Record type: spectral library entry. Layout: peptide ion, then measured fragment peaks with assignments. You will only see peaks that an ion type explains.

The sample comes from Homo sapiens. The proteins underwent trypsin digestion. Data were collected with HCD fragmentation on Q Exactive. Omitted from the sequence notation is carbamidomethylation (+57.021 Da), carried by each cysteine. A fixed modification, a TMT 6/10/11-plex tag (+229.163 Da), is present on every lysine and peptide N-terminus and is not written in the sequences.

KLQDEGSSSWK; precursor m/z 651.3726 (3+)
pic 159.09 intensité 11 [immonium W]
pic 230.17 intensité 100 [whole tag]
pic 294.22 intensité 6 [b1 2+]
pic 350.76 intensité 11 [b2 2+]
pic 376.28 intensité 41 [y1]
pic 414.79 intensité 16 [b3 2+]
pic 472.30 intensité 53 [b4 2+]
pic 536.82 intensité 15 [b5 2+]
pic 562.36 intensité 19 [y2]
pic 587.43 intensité 5 [b1]
pic 645.70 intensité 11 [p-NH3 3+]
pic 649.39 intensité 13 [y3]
pic 880.47 intensité 19 [y6]
pic 943.59 intensité 6 [b4]
pic 1009.51 intensité 13 [y7]
pic 1124.54 intensité 4 [y8]
Posterior probability: 0.99

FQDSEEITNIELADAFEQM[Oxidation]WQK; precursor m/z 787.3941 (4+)
pic 120.08 intensité 12 [immonium F]
pic 197.13 intensité 10 [IT-H2O internal]
pic 215.14 intensité 17 [IT internal]
pic 216.10 intensité 15 [TN internal]
pic 230.17 intensité 32 [whole tag]
pic 243.13 intensité 11 [EI internal]
pic 258.11 intensité 9 [EQ internal]
pic 259.09 intensité 7 [EE internal]
pic 300.16 intensité 8 [LAD internal]
pic 376.28 intensité 51 [y1]
pic 377.24 intensité 8 [b1]
pic 487.31 intensité 8 [y2-NH3]
pic 504.33 intensité 20 [y2]
pic 505.29 intensité 9 [b2]
pic 620.32 intensité 37 [b3]
pic 673.39 intensité 9 [y3-NH3]
pic 689.35 intensité 8 [b4-H2O]
pic 690.41 intensité 17 [y3]
pic 707.36 intensité 19 [b4]
pic 773.45 intensité 8 [y4-CH4SO]
pic 808.40 intensité 10 [a5]
pic 836.40 intensité 50 [b5]
pic 937.45 intensité 13 [a6]
pic 965.44 intensité 100 [b6]
pic 1030.55 intensité 12 [y6-CH4SO]
pic 1078.53 intensité 21 [b7]
pic 1161.56 intensité 9 [b8-H2O]
pic 1177.62 intensité 8 [y7-CH4SO]
pic 1293.61 intensité 9 [b9]
Posterior probability: 0.99